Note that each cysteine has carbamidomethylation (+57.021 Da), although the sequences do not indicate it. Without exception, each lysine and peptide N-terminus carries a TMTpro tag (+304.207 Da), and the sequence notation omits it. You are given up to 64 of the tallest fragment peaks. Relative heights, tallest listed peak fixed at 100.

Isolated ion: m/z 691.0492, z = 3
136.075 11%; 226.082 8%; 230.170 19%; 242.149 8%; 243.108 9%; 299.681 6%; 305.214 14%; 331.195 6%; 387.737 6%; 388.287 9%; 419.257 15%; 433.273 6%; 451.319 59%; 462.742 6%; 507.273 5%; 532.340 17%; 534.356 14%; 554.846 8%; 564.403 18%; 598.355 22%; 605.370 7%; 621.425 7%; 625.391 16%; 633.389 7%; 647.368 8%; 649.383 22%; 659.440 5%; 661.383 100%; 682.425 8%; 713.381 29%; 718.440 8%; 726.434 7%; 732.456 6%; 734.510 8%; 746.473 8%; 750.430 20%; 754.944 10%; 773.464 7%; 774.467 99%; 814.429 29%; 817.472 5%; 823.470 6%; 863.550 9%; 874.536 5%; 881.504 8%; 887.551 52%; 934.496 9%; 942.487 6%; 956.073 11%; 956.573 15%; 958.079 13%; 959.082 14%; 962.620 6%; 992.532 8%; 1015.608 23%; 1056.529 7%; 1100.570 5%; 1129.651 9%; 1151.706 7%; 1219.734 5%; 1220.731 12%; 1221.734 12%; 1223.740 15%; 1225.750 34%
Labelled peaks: 451.319 = y1 +K, 598.355 = y2 +M(+15.99), 299.681 = y2++, 713.381 = y3 +D, 814.429 = y4 +T, 942.487 = y5 +Q, 1056.529 = y6 +N, 419.257 = b1 +N, 532.340 = b2 +L, 661.383 = b3 +E, 774.467 = b4 +I, 887.551 = b5 +L, 1015.608 = b6 +Q, 1129.651 = b7 +N, 534.356 = y2-CH4SO, 649.383 = y3-CH4SO, 750.430 = y4-CH4SO, 462.742 = y5-H2O++, 992.532 = y6-CH4SO, 633.389 = a3, 746.473 = a4, 242.149 = int LQ, 243.108 = int QN, 305.214 = cleaved tag
Sequence: NLEILQNQTDM(+15.99)K
Estimated probability: 0.99
Close rivals: none found
Elemental formula: C76[13C]14H153N19[15N]4O29S; Monoisotopic mass: 2070.1276 Da; Cleavages seen: 11 of 11; Protein: DNA mismatch repair protein Msh3 (MSH3, P20585); Taxon: Homo sapiens; Precursor neutral mass: 2070.126 Da; Stretches of unproven order: none

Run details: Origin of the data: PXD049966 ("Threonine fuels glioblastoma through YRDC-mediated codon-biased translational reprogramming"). The sample under study is from Homo sapiens. The sample: strain: GSC456; material: glioblastoma stem cells; health: glioblastoma; fraction: 04. The peptides come from proteins digested with trypsin. Fragmentation was carried out by HCD, with Orbitrap Fusion Lumos as the instrument.